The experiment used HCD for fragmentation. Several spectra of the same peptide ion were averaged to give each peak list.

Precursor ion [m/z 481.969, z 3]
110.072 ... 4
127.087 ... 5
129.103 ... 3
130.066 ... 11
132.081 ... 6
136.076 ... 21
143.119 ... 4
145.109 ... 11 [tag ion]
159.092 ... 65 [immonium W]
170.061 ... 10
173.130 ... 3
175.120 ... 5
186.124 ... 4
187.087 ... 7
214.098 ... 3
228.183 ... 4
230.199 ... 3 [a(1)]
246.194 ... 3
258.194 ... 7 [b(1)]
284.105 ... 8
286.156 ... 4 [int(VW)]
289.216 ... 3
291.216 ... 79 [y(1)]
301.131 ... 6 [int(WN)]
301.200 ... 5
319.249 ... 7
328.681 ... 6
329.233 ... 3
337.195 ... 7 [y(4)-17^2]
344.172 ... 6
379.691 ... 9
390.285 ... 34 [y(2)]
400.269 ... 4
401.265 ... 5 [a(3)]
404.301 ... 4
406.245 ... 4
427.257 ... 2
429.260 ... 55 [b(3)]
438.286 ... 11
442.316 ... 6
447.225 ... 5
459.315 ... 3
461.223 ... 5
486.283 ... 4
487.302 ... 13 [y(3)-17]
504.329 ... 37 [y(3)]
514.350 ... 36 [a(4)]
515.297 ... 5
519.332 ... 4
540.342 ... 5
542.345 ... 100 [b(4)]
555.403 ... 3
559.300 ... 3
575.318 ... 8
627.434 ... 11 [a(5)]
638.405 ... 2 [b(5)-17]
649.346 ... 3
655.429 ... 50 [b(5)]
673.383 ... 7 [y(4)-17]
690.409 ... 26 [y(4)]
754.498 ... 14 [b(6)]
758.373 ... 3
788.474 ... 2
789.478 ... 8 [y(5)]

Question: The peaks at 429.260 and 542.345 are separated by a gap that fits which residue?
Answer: The gap comes to 113.085. The residue that fits is leucine or isoleucine (L/I), residue mass 113.084.

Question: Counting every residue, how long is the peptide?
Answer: 10 amino acid residues.

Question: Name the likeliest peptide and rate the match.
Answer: {"[+144.1021]-LGNLLVWNVK[+144.1021]": "confident"}

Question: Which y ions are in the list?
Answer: y1, y2, y3, y4 and y5.

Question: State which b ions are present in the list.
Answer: b1, b3, b4, b5 and b6.

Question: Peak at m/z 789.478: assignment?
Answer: The peak at m/z 789.478 is the ion y(5), which here means the last 5 residues (VWNVK), charge 1+.